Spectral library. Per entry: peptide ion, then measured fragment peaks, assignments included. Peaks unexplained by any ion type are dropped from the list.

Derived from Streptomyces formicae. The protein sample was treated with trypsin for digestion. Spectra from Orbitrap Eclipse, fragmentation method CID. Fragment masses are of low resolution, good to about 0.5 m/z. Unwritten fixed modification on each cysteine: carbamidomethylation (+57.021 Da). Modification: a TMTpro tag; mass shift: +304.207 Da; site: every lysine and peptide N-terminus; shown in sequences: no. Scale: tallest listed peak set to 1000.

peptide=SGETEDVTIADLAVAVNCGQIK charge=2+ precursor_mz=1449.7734
- 451.3 -> I=179 "y1"
- 564.3 -> I=104 "y2"
- 578.4 -> I=78 "b3"
- 749.4 -> I=104 "y4"
- 808.5 -> I=69 "b5"
- 909.5 -> I=179 "y5"
- 910.4 -> I=73 "y5 iso1"
- 923.4 -> I=507 "b6"
- 924.5 -> I=306 "b6 iso1"
- 1022.5 -> I=371 "b7"
- 1023.6 -> I=934 "y6"
- 1024.6 -> I=398 "y6 iso1"
- 1106.5 -> I=98 "b8-NH3"
- 1122.6 -> I=264 "y7"
- 1123.5 -> I=600 "b8"
- 1193.7 -> I=1000 "y8"
- 1194.7 -> I=775 "y8 iso1"
- 1218.6 -> I=309 "b9-H2O"
- 1219.6 -> I=149 "b9-H2O iso1"
- 1236.6 -> I=272 "b9"
- 1292.7 -> I=404 "y9"
- 1307.6 -> I=400 "b10"
- 1308.6 -> I=307 "b10 iso1"
- 1363.9 -> I=253 "y10"
- 1404.8 -> I=90 "b11-H2O"
- 1422.7 -> I=624 "b11"
- 1423.7 -> I=584 "b11 iso1"
- 1476.8 -> I=341 "y11"
- 1477.8 -> I=349 "y11 iso1"
- 1535.8 -> I=349 "b12"
- 1591.8 -> I=151 "y12"
- 1606.8 -> I=498 "b13"
- 1607.8 -> I=562 "b13 iso1"
- 1662.9 -> I=305 "y13"
- 1705.9 -> I=584 "b14"
- 1776.0 -> I=131 "y14"
- 1776.9 -> I=396 "b15"
- 1777.9 -> I=528 "b15 iso1"
- 1876.0 -> I=161 "b16"
- 1877.0 -> I=582 "y15"
- 1877.9 -> I=342 "y15 iso1"
- 1976.1 -> I=79 "y16"
P(correct): 0.99

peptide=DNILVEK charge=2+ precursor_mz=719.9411
- 420.2 -> I=687 "b1"
- 451.3 -> I=897 "y1"
- 534.3 -> I=277 "b2"
- 562.4 -> I=151 "y2-H2O"
- 580.4 -> I=909 "y2"
- 619.3 -> I=237 "a3"
- 647.3 -> I=775 "b3"
- 679.5 -> I=880 "y3"
- 710.9 -> I=456 "parent-H2O^2+"
- 760.5 -> I=764 "b4"
- 761.4 -> I=141 "b4 iso1"
- 792.6 -> I=895 "y4"
- 859.5 -> I=942 "b5"
- 860.4 -> I=158 "b5 iso1"
- 905.6 -> I=190 "y5"
- 988.6 -> I=783 "b6"
- 1019.7 -> I=1000 "y6"
- 1020.7 -> I=122 "y6 iso1"
P(correct): 0.99

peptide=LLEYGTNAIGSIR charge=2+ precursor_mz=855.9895
- 390.3 -> I=128 "a1"
- 418.3 -> I=469 "b1"
- 531.4 -> I=245 "b2"
- 660.4 -> I=473 "b3"
- 814.4 -> I=87 "y8-NH3"
- 823.5 -> I=182 "b4"
- 847.0 -> I=206 "parent-H2O^2+"
- 1051.6 -> I=661 "y10"
- 1052.5 -> I=75 "y10 iso1"
- 1166.6 -> I=166 "b8"
- 1180.6 -> I=467 "y11"
- 1181.5 -> I=104 "y11 iso1"
- 1279.7 -> I=266 "b9"
- 1293.7 -> I=1000 "y12"
- 1294.8 -> I=129 "y12 iso1"
- 1406.8 -> I=135 "b11-NH3"
- 1423.7 -> I=89 "b11"
- 1518.8 -> I=92 "b12-H2O"
P(correct): 0.99

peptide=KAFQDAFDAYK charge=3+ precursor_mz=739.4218
- 369.3 -> I=81 "b1^2+"
- 404.8 -> I=71 "b2^2+"
- 451.3 -> I=310 "y1"
- 452.3 -> I=60 "y1 iso1"
- 478.3 -> I=103 "b3^2+"
- 542.4 -> I=169 "b4^2+"
- 599.9 -> I=1000 "b5^2+"
- 614.4 -> I=407 "y2"
- 615.4 -> I=50 "y2 iso1"
- 635.3 -> I=496 "b6^2+"
- 685.4 -> I=604 "y3"
- 686.3 -> I=120 "y3 iso1"
- 708.9 -> I=388 "b7^2+"
- 766.4 -> I=937 "b8^2+"
- 800.5 -> I=328 "y4"
- 801.4 -> I=75 "y4 iso1"
- 802.0 -> I=529 "b9^2+"
- 883.5 -> I=312 "b10^2+"
- 947.5 -> I=227 "y5"
- 948.6 -> I=54 "y5 iso1"
- 1018.5 -> I=401 "y6"
- 1019.6 -> I=236 "y6 iso1"
- 1133.6 -> I=85 "y7"
- 1198.8 -> I=42 "b5"
- 1261.7 -> I=46 "y8"
P(correct): 0.99

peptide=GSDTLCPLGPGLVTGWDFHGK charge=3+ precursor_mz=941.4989
- 451.4 -> I=1000 "y1"
- 508.4 -> I=601 "y2"
- 564.3 -> I=391 "b3"
- 680.7 -> I=329 "b11^2+"
- 778.5 -> I=600 "b5"
- 792.4 -> I=355 "y4"
- 907.4 -> I=676 "y5"
- 908.5 -> I=411 "y5 iso1"
- 1023.5 -> I=332 "y16^2+"
- 1093.5 -> I=820 "y6"
- 1094.6 -> I=639 "y6 iso1"
- 1148.6 -> I=661 "b8"
- 1149.6 -> I=476 "b8 iso1"
- 1150.6 -> I=595 "y7"
- 1187.6 -> I=323 "y19^2+ or b9-H2O"
- 1205.6 -> I=548 "b9"
- 1251.7 -> I=966 "y8"
- 1252.6 -> I=680 "y8 iso1"
- 1333.7 -> I=364 "y9-NH3"
P(correct): 0.99